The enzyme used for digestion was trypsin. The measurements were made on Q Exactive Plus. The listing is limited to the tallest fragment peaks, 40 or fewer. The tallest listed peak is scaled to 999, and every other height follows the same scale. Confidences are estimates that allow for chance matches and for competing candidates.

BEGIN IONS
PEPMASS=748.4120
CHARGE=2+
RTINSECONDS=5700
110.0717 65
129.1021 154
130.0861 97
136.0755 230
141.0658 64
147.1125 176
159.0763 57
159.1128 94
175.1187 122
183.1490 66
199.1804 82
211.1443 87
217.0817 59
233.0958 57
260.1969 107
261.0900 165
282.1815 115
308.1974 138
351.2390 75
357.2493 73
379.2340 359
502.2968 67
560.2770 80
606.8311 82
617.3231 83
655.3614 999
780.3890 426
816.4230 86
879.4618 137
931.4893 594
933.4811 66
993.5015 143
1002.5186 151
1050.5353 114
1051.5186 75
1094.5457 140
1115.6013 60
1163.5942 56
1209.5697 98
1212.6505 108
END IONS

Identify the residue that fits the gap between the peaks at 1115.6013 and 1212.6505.
A residue mass of 97.0528, that of proline (P), matches the observed gap of 97.0492.

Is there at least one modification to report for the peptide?
No, none to report.

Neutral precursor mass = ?
1494.809 Da, found by subtracting 1.00728 from the m/z and multiplying the difference by 2.

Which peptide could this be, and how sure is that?
SVPPLAPPENYAIK
ID confidence: 0.99

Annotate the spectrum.
129.1021: y1-H2O; 130.0861: y1-NH3; 136.0755: imm Y; 147.1125: y1; 159.1128: a2; 183.1490: int. PL-CO; 211.1443: int. PL; 260.1969: y2; 282.1815: int. PLA; 308.1974: int. PPL; 379.2340: int. PPLA; 606.8311: y11++; 655.3614: y12++; 816.4230: y7-H2O; 931.4893: y8; 1002.5186: b10; 1115.6013: y10; 1212.6505: y11

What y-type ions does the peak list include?
y1, y2, y8, y10, y11 and y12.

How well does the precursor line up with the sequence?
Computed m/z 748.4114, giving +0.8 ppm error.